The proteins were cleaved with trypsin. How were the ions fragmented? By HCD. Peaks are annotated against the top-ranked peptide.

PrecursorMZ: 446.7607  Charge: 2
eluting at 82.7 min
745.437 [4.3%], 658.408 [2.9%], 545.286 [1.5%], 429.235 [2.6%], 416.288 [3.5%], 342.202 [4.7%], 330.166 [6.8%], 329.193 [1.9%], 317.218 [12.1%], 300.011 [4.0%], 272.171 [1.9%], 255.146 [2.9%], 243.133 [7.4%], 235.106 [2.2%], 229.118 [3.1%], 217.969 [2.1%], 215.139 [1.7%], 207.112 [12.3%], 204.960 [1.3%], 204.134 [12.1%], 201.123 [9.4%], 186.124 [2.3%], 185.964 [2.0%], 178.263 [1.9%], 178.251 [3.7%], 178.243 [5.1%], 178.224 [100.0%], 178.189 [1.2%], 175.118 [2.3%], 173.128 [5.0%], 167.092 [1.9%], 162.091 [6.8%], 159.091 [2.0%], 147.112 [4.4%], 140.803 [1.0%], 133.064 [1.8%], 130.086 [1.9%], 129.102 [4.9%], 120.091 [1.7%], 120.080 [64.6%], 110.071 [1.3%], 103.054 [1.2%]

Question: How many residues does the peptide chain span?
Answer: Length: 8 residues.

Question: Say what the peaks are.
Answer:
- 147.112: y1 +K
- 204.134: y2 +G
- 317.218: y3 +L
- 416.288: y4 +V
- 658.408: y6 +LE
- 745.437: y7 +S
- 235.106: b2 +FS
- 129.102: y1-18
- 130.086: y1-17
- 186.124: y2-18
- 207.112: a2
- 330.166: int SLE
- 342.202: int LEV
- 429.235: int SLEV
- 120.080: imm F

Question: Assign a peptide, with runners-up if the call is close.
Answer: FSLEVLGK
How sure: 99%

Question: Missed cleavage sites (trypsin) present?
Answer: Count: 0.

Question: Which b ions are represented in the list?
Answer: b2.